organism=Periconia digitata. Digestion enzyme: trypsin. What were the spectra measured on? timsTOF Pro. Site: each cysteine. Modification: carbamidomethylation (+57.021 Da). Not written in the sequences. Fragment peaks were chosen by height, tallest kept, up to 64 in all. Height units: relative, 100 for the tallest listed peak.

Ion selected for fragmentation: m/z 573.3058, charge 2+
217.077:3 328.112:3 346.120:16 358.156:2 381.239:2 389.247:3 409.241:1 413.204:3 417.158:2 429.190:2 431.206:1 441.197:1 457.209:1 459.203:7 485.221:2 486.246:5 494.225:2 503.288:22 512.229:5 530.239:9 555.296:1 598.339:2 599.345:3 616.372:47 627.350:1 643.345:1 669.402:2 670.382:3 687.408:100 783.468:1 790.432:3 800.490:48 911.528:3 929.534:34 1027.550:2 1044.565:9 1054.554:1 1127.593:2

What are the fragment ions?
389.247: y(3)
503.288: y(4)
616.372: y(5)
687.408: y(6)
800.490: y(7)
929.534: y(8)
1044.565: y(9)
217.077: b(2)
346.120: b(3)
459.203: b(4)
530.239: b(5)
599.345: y(5)-NH3
669.402: y(6)-H2O
670.382: y(6)-NH3
783.468: y(7)-NH3
911.528: y(8)-H2O
328.112: b(3)-H2O
441.197: b(4)-H2O
512.229: b(5)-H2O
431.206: a(4)
358.156: DEL internal
429.190: DELA internal

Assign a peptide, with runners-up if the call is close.
1) TDELAINTIR (high)

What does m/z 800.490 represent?
Assignment for m/z 800.490: y(7), i.e. the last 7 residues (LAINTIR), charge 1+.

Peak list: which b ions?
b2, b3, b4 and b5.

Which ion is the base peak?
The ion y(6) accounts for m/z 687.408: the last 6 residues (AINTIR), charge 1+.

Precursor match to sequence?
m/z (calc) = 573.3117; error = -10.3 ppm.